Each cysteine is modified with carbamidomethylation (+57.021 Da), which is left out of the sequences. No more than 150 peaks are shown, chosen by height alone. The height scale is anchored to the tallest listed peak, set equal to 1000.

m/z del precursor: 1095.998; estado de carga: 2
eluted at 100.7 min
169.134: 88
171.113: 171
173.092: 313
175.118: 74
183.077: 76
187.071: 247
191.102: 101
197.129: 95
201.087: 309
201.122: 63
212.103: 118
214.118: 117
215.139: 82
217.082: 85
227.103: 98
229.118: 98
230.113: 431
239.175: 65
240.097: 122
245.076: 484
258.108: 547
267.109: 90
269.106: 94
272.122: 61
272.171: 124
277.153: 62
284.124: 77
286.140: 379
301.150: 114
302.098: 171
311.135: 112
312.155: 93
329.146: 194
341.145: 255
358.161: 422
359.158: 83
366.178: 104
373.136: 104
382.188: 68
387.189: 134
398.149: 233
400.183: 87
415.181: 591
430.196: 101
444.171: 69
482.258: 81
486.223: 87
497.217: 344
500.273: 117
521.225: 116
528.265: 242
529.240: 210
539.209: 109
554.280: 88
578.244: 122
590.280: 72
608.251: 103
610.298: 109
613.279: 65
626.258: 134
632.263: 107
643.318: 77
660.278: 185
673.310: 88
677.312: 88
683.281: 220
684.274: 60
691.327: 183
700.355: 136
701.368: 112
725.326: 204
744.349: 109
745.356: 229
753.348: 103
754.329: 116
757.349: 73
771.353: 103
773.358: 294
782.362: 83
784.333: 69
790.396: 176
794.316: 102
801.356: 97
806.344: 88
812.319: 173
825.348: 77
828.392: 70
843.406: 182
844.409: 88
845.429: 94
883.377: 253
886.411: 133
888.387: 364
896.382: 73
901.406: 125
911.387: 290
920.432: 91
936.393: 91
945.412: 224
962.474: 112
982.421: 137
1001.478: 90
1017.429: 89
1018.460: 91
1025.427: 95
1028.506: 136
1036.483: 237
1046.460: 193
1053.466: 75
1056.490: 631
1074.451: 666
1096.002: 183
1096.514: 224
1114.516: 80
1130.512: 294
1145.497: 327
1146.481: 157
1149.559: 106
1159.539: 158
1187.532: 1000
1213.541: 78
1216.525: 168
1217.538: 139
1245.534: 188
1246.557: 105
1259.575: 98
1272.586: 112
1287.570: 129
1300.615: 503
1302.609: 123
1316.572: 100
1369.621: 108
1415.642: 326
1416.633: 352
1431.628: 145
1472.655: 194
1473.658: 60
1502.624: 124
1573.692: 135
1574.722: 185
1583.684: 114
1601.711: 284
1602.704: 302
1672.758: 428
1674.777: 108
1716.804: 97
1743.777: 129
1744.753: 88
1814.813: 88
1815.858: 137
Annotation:
* 191.102 = y2+
* 590.280 = y7+
* 171.113 = b2+
* 286.140 = b3+
* 415.181 = b4+
* 528.265 = b5+
* 691.327 = b6+
* 790.396 = b7+
* 1056.490 = b9+
* 1187.532 = b10+
* 1300.615 = b11+
* 1415.642 = b12+
* 1472.655 = b13+
* 1601.711 = b14+
* 801.356 = b14++
* 1672.758 = b15+
* 1743.777 = b16+
* 1814.813 = b17+
* 173.092 = y2-H2O+
* 230.113 = y3-H2O+
* 359.158 = y4-H2O+
* 430.196 = y5-H2O+
* 673.310 = b6-H2O+
* 1583.684 = b14-H2O+
* 387.189 = a4+
* 500.273 = a5+
* 1028.506 = a9+
* 1159.539 = a10+
* 214.118 = int AAA
* 240.097 = int GEA-H2O
* 258.108 = int GEA
* 272.122 = int EAA
* 302.098 = int DGE
* 329.146 = int GEAA
* 358.161 = int IDE
* 366.178 = int VEH
* 373.136 = int DGEA
* 382.188 = int HML
* 398.149 = int EHM
* 497.217 = int VEHM
* 521.225 = int DEIY
* 529.240 = int YVEH
* 1416.633 = b12+ M+1
* 1473.658 = b13+ M+1
* 1602.704 = b14+ M+1
Top hit: GIDEIYVEHMLDGEAAAEGAT 0.99
Chemical formula: C93H143N23O36S
Matched intensity: 43%
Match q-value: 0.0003
Protein: Cytosol aminopeptidase domain-containing protein (g.27273, A0A1B6GLC1)
Peptide ends: one end was not made by the enzyme

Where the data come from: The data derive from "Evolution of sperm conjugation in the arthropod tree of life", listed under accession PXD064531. Conditions of this sample: organism: Cuerna striata; material: spermatostyles (pooled from several males); extract: SDS-PAGE gel slice, in-gel tryptic digest; fraction: gel slice 4. Proteins were proteolysed with trypsin. Spectra from Orbitrap Fusion Lumos.